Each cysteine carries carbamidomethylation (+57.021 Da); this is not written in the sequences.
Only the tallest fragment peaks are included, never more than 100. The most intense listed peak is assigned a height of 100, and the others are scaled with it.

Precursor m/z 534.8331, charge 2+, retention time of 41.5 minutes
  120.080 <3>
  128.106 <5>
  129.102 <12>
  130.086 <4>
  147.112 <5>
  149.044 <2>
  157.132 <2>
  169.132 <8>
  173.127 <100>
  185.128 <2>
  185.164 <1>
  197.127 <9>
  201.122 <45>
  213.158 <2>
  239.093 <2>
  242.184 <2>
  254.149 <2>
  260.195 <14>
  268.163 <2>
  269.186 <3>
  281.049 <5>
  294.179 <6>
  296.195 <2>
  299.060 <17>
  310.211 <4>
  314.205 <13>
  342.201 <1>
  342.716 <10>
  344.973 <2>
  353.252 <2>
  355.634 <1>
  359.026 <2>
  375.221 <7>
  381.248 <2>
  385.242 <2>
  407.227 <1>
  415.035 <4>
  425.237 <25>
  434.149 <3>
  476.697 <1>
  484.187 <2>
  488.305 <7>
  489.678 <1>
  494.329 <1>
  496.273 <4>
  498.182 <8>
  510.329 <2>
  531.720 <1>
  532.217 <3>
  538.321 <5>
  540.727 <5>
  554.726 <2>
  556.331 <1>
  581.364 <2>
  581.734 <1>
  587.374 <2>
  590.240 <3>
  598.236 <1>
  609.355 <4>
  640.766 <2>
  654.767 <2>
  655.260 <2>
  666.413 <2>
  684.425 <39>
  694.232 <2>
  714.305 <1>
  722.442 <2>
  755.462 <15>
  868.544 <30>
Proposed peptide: TVLAPVIDLK
Estimated confidence: 99%
Mods: none | Formula: C50H89N11O14 | Calculated monoisotopic mass: 1067.6590 Da | Precursor error: -6.9 ppm | Taxon: Homo sapiens | Residues the ladder does not order: T1-V2
Ions assigned: y1 147.112, y2 260.195, y3 375.221, y4 488.305, y5 587.374, y6 684.425, y6^2 342.716, y7 755.462, y8 868.544, b2 201.122, b3 314.205, b4 385.242, b6 581.364, y1-H2O 129.102, y1-NH3 130.086, y2-H2O 242.184, y6-H2O 666.413, b3-H2O 296.195, a2 173.127, int(LA-CO) 157.132, int(PV-CO) 169.132, int(LA) 185.128, int(VL-CO) 185.164, int(PV) 197.127, int(VL) 213.158, int(APV) 268.163, int(PVI) 310.211, int(IDL) 342.201, int(VLAP) 381.248, int(PVID) 425.237, int(PVIDL) 538.321

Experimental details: The sample was obtained from Homo sapiens. How were the ions fragmented? By HCD.